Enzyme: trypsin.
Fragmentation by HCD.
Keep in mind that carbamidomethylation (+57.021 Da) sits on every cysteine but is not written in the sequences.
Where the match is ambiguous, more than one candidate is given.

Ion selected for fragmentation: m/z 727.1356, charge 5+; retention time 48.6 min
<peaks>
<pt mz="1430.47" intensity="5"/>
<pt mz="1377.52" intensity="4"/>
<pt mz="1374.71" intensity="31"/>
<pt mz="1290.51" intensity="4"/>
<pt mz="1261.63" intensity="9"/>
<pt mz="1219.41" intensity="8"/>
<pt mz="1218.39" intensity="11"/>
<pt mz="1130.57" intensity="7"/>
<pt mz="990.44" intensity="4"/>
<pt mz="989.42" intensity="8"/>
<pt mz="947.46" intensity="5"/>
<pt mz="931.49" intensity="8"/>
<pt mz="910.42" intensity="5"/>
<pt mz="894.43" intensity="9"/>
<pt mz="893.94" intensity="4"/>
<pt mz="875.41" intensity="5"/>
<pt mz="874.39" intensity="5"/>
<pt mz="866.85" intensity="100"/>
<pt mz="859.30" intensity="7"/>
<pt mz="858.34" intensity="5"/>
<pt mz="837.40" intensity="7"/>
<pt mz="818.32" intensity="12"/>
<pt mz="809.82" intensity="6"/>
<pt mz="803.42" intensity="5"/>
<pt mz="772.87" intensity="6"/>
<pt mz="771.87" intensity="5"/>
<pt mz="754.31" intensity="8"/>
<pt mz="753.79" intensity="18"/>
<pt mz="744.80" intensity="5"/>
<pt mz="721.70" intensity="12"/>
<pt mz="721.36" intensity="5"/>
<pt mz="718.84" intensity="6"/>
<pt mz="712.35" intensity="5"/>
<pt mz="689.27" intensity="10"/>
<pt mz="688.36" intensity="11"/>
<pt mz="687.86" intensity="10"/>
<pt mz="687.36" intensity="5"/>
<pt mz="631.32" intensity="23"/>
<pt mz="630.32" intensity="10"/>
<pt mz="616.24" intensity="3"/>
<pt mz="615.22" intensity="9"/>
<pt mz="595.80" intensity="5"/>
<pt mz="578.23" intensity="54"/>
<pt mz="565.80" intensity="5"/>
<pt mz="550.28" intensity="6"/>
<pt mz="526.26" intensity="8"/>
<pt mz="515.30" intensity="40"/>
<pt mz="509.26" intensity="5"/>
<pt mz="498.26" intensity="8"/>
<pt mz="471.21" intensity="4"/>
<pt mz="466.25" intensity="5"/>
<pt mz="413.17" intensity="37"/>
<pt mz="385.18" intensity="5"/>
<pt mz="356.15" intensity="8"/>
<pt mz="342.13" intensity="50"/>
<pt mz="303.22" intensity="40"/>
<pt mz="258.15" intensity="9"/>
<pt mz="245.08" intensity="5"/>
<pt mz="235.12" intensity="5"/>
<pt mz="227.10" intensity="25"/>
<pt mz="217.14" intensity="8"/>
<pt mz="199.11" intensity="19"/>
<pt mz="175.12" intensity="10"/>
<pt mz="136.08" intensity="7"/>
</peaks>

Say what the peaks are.
y(1) at 175.12, y(2) at 303.22, y(4) at 515.30, y(4)++ at 258.15, y(5) at 630.32, y(7) at 874.39, y(8) at 989.42, y(11) at 1290.51, y(12)++ at 689.27, y(13)++ at 753.79, y(14)++ at 818.32, y(15)++ at 866.85, y(15)+++ at 578.23, b(5) at 550.28, b(8) at 803.42, b(9) at 931.49, b(9)++ at 466.25, b(11)++ at 595.80, b(12) at 1261.63, b(12)++ at 631.32, b(13) at 1374.71, b(13)++ at 687.86, b(17)++ at 893.94, y(13)-H2O++ at 744.80, y(14)-NH3++ at 809.82, y(15)-NH3++ at 858.34, a(2) at 217.14, internal PE-CO at 199.11, internal PE at 227.10, internal PH at 235.12, internal ED at 245.08, internal PED at 342.13, internal PEE at 356.15, internal PEDA at 413.17, internal PEDAI at 526.26, b(13)++ isotope at 688.36

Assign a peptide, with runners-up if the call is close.
MLPHAPGVQMQAIPEDAIPEESGDEDEDDPDKR
Confidence: high

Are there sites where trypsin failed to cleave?
Yes; the enzyme missed 1, after K32.